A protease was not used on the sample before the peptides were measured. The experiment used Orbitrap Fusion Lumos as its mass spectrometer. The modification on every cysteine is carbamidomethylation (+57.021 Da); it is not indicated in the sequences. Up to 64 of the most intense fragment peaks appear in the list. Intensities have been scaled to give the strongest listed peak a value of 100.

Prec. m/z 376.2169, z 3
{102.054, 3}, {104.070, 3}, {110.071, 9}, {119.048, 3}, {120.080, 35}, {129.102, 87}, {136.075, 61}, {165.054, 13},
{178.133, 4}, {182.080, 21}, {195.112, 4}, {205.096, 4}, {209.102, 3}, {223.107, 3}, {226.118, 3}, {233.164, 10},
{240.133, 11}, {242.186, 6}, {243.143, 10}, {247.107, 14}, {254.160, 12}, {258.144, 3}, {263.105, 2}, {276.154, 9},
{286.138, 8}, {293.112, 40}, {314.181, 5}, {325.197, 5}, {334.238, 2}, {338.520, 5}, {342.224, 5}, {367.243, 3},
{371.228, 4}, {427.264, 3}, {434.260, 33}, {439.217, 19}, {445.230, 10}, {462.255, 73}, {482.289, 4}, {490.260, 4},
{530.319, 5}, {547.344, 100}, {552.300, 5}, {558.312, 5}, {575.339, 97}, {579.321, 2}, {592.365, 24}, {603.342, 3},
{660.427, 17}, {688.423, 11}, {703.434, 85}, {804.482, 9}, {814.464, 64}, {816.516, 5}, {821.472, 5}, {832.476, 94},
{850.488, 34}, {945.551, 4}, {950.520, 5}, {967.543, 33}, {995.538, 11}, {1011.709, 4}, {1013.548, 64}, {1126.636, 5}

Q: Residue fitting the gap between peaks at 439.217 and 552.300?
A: The gap comes to 113.083. The residue that fits is leucine or isoleucine (L/I), residue mass 113.084.

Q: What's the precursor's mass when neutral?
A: Take the m/z, subtract 1.00728, multiply what remains by 3, and you get 1125.629 Da.

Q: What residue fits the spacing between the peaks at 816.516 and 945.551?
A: Observed 129.035, residue mass 129.043, matched to glutamate (E).

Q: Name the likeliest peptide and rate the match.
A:
1) LPRAHIKEY [near certain]

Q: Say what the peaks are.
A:
immonium E 102.054
immonium H 110.071
immonium Y 136.075
y1+ 182.080
y2-H2O+ 293.112
internal PRA 325.197
y8+++ 338.520
b3+ 367.243
internal IKE 371.228
y3+ 439.217
internal PRAH 462.255
a5+ 547.344
y4+ 552.300
b5-NH3+ 558.312
b5+ 575.339
a6+ 660.427
b6+ 688.423
internal PRAHIK 703.434
b7+ 816.516
b8+ 945.551
y8-H2O+ 995.538
y8+ 1013.548
precursor+ 1126.636